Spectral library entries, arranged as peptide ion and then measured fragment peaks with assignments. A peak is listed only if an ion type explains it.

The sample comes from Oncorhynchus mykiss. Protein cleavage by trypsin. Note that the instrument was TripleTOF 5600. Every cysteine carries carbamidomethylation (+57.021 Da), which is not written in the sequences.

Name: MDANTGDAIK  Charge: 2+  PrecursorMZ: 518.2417
247.0725 55 "b2+", 503.2819 44 "y5+", 509.2355 67 "precursor-H2O++",
604.3282 33 "y6+", 701.3448 33 "y7-NH3+", 718.3632 55 "y7+",
886.4147 22 "y9-H2O+", 904.4374 100 "y9+"
Assignment confidence: very strong

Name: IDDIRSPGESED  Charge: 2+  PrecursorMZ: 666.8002
245.0806 23 "y2-H2O+", 284.1250 13 "PGE internal", 344.1430 34 "b3+",
591.2736 15 "b11-H2O++", 700.3690 36 "b6+", 854.4247 24 "b8+",
876.3694 31 "y8+", 955.4875 13 "a9+", 971.4612 13 "y9-H2O+",
983.4803 100 "b9+", 989.4666 23 "y9+", 1042.5179 18 "a10+",
1052.5137 13 "b10-H2O+", 1070.5292 26 "b10+", 1086.4863 21 "y10-H2O+",
1104.4694 26 "y10+", 1219.5206 24 "y11+"
Assignment confidence: very strong

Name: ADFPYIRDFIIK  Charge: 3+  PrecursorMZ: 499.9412
260.1990 15 "y2+", 520.3534 6 "y4+", 704.8742 6 "y11-H2O++",
792.4075 21 "PYIRDF internal", 904.5624 5 "y7+", 1067.6074 5 "y8+",
1164.6776 11 "y9+", 1311.7460 100 "y10+", 1426.7795 38 "y11+"
Assignment confidence: very strong